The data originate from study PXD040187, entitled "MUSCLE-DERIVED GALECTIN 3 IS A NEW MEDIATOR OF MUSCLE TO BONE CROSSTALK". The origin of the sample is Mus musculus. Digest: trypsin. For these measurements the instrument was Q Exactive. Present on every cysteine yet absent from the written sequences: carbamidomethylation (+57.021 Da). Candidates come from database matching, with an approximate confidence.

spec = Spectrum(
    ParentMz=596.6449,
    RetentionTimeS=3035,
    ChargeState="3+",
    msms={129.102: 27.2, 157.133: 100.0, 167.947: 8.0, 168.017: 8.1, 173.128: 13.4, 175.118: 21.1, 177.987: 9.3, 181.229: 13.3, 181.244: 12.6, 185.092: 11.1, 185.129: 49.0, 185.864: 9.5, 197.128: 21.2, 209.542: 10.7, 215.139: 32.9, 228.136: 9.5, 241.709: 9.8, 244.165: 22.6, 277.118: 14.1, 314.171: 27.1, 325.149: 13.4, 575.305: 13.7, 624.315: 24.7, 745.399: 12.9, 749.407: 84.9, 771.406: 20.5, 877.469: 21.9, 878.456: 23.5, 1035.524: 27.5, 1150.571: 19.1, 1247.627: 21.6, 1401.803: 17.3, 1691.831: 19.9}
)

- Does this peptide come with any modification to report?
  No.

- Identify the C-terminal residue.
  That is arginine (R).

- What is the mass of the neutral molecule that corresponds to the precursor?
  M = (m/z − 1.00728) × 3 = 1786.913 Da.

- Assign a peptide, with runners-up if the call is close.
  AIEINPDSAQPYKWR
Conf.: 99%

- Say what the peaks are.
  157.133 a2; 175.118 y1; 185.129 b2; 228.136 internal-IN; 314.171 b3; 624.315 y10^2; 749.407 y5; 877.469 y6; 1035.524 y8; 1150.571 y9; 1247.627 y10

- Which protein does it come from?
  Hsc70-interacting protein (St13, Q99L47), residues 173 to 187.

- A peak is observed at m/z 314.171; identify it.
  The peak at m/z 314.171 is b3: the first 3 residues (AIE), charge 1+.

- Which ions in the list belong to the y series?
  y1, y5, y6, y8, y9 and y10.